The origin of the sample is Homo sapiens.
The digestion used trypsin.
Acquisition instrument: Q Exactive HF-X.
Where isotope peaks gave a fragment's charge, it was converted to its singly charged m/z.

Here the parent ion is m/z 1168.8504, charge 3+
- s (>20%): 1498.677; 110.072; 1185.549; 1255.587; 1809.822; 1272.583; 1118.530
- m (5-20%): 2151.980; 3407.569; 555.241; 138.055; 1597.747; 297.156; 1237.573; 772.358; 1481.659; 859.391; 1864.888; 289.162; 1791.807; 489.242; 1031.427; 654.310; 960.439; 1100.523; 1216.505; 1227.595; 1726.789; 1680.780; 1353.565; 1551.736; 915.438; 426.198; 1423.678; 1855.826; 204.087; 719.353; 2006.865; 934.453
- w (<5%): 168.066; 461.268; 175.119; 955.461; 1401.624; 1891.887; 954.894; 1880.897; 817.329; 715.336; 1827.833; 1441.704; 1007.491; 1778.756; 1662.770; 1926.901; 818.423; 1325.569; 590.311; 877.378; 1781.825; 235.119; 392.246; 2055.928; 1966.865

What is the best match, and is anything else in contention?
[+304.2071]-SS[+79.9663]EEVDGQHPAQEEVPESPQTSGPEAENR
Confidence in the match: very likely, 90%
Alternatives: [+304.2071]-S[+79.9663]SEEVDGQHPAQEEVPESPQTSGPEAENR (long shot, 5%)

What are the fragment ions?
[(110.072, "H immonium"), (175.119, "y1"), (235.119, "internal HP"), (289.162, "y2"), (297.156, "internal PAQ"), (392.246, "b1"), (426.198, "internal PAQE"), (461.268, "b2-H3PO4"), (489.242, "y4"), (555.241, "internal PAQEE"), (590.311, "b3-H3PO4"), (654.310, "internal PAQEEV"), (715.336, "y6"), (719.353, "b4-H3PO4"), (772.358, "y7"), (817.329, "b4"), (818.423, "b5-H3PO4"), (859.391, "y8"), (960.439, "y9"), (1031.427, "b6"), (1118.530, "b8-H3PO4"), (1185.549, "y11"), (1216.505, "b8"), (1237.573, "y23++"), (1255.587, "b9-H3PO4"), (1272.583, "y12"), (1325.569, "a9"), (1353.565, "b9"), (1401.624, "y13"), (1423.678, "b11-H3PO4"), (1481.659, "y14-NH3"), (1498.677, "y14"), (1551.736, "b12-H3PO4"), (1597.747, "y15"), (1680.780, "b13-H3PO4"), (1726.789, "y16"), (1778.756, "b13"), (1809.822, "b14-H3PO4"), (1855.826, "y17"), (1966.865, "y18-NH3"), (2006.865, "b15"), (2151.980, "y20")]